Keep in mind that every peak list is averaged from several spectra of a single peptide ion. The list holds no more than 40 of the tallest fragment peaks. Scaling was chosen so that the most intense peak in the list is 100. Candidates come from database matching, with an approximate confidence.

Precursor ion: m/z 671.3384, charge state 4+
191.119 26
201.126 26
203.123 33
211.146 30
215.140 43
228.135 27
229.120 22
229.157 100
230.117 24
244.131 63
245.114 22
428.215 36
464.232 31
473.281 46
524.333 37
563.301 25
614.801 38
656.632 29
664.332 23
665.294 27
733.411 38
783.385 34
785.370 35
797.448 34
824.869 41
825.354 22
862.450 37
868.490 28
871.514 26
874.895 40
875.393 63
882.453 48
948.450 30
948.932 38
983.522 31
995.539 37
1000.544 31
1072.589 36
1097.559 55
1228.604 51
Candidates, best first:
1. KFFPGY(+44.99)VLVQMVMNDASWHLVR (confidence 0.90)
Calculated monoisotopic mass: 2681.3247 Da
Explained intensity: 25%
Protein: Transcription termination/antitermination protein NusG (nusG, P0AFG0)
Protein positions: 63-84
Species: Escherichia coli
Order not shown by the fragments: K1-Y6, V7-M11, S17-W18, H19-R22
Labelled peaks: 1097.559: y_9 | 1228.604: y_10 | 614.801: y_10(2+) | 524.333: y_4 | 785.370: b_6 | 797.448: y_6 | 203.123: b_3-H2O(2+) | 983.522: y_8 | 868.490: y_7 | 664.332: y_11(2+)

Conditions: The sample originates from Escherichia coli. MS/MS fragmentation: HCD.